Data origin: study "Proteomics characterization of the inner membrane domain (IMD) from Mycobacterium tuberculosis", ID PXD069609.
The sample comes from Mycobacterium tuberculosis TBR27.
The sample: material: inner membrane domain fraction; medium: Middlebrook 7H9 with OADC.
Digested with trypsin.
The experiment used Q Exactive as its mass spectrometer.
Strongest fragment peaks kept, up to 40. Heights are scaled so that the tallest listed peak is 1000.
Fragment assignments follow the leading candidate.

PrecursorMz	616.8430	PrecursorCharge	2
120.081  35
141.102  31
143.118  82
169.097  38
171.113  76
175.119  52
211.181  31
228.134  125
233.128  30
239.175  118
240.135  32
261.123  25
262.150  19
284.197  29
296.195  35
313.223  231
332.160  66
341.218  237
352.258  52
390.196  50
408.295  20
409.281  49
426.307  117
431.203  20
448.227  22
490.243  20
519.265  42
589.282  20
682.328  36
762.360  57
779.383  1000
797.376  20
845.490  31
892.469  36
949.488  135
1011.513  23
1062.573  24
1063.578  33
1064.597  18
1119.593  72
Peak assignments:
175.119  y_1
262.150  y_2
448.227  y_3
519.265  y_4
682.328  y_5
779.383  y_6
390.196  y_6++
892.469  y_7
949.488  y_8
1062.573  y_9
1119.593  y_10
171.113  b_2
284.197  b_3
341.218  b_4
431.203  y_3-NH3
762.360  y_6-NH3
143.118  a_2
313.223  a_4
228.134  internal GLG
233.128  internal PY-CO
261.123  internal PY
332.160  internal PYA
Peptide: IGLGIPYAWSR
Certainty: confident
Other possibilities: -
Chemical formula: C59H89N15O14
Theoretical neutral mass: 1231.6713 Da
Mass error: +0.1 ppm
Intensity explained: 77%
Bonds covered: 10 of 10
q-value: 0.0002
Order taken from the database: none